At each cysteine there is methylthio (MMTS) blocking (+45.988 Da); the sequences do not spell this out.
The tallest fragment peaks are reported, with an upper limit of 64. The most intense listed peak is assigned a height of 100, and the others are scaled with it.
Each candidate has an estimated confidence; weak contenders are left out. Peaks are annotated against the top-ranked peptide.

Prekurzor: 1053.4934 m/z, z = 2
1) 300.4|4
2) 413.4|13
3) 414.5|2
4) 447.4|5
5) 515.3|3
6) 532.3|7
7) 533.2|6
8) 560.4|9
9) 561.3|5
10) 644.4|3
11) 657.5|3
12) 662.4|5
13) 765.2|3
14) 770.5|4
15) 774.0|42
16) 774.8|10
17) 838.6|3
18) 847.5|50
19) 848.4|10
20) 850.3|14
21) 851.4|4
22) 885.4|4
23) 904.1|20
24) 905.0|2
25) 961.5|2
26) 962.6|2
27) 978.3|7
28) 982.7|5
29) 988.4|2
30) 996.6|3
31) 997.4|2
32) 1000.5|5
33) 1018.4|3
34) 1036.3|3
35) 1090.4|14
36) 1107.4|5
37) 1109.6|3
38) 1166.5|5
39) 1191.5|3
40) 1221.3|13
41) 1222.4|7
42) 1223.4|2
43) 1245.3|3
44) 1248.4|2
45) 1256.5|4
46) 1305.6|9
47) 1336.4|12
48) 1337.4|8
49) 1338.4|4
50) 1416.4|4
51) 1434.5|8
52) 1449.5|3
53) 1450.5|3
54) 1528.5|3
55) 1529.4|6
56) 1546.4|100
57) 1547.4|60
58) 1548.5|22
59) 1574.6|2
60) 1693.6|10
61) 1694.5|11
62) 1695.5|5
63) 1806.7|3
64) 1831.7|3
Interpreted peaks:
662.4 y5+
850.3 y7+
978.3 y8+
1107.4 y9+
1221.3 y10+
1336.4 y11+
1449.5 y12+
1546.4 y13+
774.0 y13++
1693.6 y14+
847.5 y14++
1806.7 y15+
904.1 y15++
413.4 b3+
560.4 b4+
657.5 b5+
770.5 b6+
885.4 b7+
1256.5 b10+
1831.7 b15+
515.3 y4-H2O+
961.5 y8-NH3+
1090.4 y9-NH3+
1528.5 y13-H2O+
1529.4 y13-NH3+
532.3 a4+
414.5 b3+ isotope
851.4 y7+ isotope
1222.4 y10+ isotope
1337.4 y11+ isotope
1450.5 y12+ isotope
1547.4 y13+ isotope
1694.5 y14+ isotope
Best candidate: LWLFPIDNEQGMEEEQK
How sure: confident
Next best: none
Modifications: none
Theoretical neutral mass: 2104.9776 Da
Mass error: -2.5 ppm
Intensity explained: 76%
Bonds covered: 11 of 16
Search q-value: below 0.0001
Source protein: Small ribosomal subunit protein mS31 (BEMITA_LOCUS6646, A0A9P0F3R4)
Protein positions: 281-297
Species: Bemisia tabaci
Order not shown by the fragments: L1-W2, G11-M12, Q16-K17

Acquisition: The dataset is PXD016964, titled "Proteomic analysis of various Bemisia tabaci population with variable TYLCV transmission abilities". The sample was obtained from Bemisia tabaci. Sample conditions: material: whole adult insects; medium: cotton seedlings. Peptides were generated by digestion with trypsin. What were the spectra measured on? LTQ Orbitrap Velos. Fragment masses are of low resolution, good to about 0.5 m/z.